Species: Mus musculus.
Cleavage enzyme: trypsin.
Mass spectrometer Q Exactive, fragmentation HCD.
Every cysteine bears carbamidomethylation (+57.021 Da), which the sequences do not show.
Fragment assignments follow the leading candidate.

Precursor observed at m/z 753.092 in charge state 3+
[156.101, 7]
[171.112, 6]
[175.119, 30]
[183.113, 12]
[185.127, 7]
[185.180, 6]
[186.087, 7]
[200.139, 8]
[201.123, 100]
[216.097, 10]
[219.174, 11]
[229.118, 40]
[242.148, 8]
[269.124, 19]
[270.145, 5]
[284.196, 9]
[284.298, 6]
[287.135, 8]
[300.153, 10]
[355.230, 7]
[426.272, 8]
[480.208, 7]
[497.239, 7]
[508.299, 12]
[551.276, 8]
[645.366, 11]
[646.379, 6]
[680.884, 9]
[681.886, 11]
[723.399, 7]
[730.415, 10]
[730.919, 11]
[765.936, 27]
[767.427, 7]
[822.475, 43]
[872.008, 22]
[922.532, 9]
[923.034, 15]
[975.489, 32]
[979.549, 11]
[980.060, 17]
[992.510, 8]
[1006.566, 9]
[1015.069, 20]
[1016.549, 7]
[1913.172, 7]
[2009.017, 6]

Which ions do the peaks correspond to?
171.112 = internal-AV, 175.119 = y(1), 185.127 = internal-IA, 186.087 = internal-AN, 201.123 = a(2), 216.097 = internal-NT, 229.118 = b(2), 242.148 = internal-AVA, 269.124 = internal-ANT-18, 284.196 = internal-VLA, 287.135 = internal-ANT, 300.153 = b(3), 355.230 = internal-LAVA, 497.239 = b(5)-18, 508.299 = y(4), 645.366 = y(11)(2+), 680.884 = y(12)(2+), 730.415 = y(13)(2+), 730.919 = y(13)(2+) isotope, 765.936 = y(14)(2+), 822.475 = y(15)(2+), 872.008 = y(16)(2+), 922.532 = y(17)(2+), 923.034 = y(17)(2+) isotope, 975.489 = y(8)-17, 979.549 = y(18)(2+), 992.510 = y(8), 1006.566 = y(19)-17(2+), 1015.069 = y(19)(2+)

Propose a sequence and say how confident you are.
DIANTVLAVAALLPACRPHVR 0.99

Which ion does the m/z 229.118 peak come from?
Ion b(2) is the peak at m/z 229.118: the first 2 residues (DI), charge 1+.